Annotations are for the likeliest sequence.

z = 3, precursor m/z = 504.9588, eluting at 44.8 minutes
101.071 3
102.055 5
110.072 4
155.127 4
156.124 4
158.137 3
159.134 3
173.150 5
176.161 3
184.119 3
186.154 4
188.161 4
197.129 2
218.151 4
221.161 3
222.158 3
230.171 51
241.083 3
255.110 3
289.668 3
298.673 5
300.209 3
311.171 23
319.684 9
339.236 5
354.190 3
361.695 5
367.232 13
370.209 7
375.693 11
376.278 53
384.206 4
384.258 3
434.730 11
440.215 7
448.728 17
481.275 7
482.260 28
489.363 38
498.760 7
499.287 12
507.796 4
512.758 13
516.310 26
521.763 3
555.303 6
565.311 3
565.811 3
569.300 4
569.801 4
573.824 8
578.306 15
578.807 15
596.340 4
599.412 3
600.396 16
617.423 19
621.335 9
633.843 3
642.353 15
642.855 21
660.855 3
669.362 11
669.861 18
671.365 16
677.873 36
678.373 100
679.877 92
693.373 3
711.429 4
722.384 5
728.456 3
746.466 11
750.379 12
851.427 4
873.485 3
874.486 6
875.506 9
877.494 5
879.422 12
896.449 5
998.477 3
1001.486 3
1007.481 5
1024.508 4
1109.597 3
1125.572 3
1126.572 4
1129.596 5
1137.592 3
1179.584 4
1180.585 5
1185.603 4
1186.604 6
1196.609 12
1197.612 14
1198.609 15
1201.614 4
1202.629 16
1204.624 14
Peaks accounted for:
376.278 y1 +K[TMT6plex]
489.363 y2 +L
617.423 y3 +Q
746.466 y4 +E
875.506 y5 +E
516.310 y6^2 +R
573.824 y7^2 +D
367.232 b1 +[TMT6plex]-H
184.119 b1^2
482.260 b2 +D
319.684 b3^2 +R
384.206 b4^2 +E
896.449 b5 +E
448.728 b5^2
1024.508 b6 +Q
512.758 b6^2
1137.592 b7 +L
569.300 b7^2
599.412 y3-H2O
600.396 y3-NH3
728.456 y4-H2O
507.796 y6-NH3^2
565.311 y7-NH3^2
621.335 b3-NH3
311.171 b3-NH3^2
750.379 b4-NH3
375.693 b4-NH3^2
879.422 b5-NH3
440.215 b5-NH3^2
1007.481 b6-NH3
339.236 a1
1109.597 a7
499.287 precursor-NH3^3
101.071 imm(Q)
102.055 imm(E)
110.072 imm(H)
230.171 tag ion
565.811 y7-NH3^2 13C
569.801 b7^2 13C
Best match: [TMT6plex]-HDREEQLK[TMT6plex]
Conf.: firm
Calculated monoisotopic mass: 1511.8462 Da | Precursor error: +5.5 ppm | Cleavages seen: 7 of 7 | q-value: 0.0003 | Precursor neutral mass: 1511.855 Da | Residues the ladder does not order: none

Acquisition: The sample comes from Desulfitobacterium hafniense DCB-2. Cleaved with trypsin. Spectra were acquired by HCD fragmentation; the instrument was Orbitrap Fusion Lumos.